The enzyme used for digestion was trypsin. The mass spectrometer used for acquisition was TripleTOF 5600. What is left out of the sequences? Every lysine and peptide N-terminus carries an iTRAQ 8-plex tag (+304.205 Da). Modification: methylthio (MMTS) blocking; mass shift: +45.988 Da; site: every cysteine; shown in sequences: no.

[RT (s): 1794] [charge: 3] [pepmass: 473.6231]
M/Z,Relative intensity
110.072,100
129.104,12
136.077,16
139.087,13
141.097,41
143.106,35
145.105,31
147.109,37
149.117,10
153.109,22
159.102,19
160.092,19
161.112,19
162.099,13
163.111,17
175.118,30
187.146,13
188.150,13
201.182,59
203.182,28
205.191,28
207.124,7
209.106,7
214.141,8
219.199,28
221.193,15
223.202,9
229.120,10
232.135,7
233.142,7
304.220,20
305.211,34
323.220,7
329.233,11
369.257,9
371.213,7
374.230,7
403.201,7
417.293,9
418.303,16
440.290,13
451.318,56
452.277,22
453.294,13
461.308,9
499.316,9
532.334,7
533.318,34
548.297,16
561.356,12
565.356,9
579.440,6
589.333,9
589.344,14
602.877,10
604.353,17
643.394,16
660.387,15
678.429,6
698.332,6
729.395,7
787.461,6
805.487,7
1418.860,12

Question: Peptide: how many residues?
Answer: 7 residues long.

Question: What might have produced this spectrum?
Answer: IDAHLNK (prob. 0.90); AVEHINK (prob. 0.05)

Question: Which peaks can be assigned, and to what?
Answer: 110.072 immonium H | 305.211 tag ion | 371.213 b4²⁺ | 418.303 b1 | 451.318 y1 | 533.318 b2 | 565.356 y2 | 604.353 b3 | 1418.860 prec

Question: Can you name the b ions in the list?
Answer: b1, b2, b3 and b4.

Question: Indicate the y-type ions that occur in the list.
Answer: y1 and y2.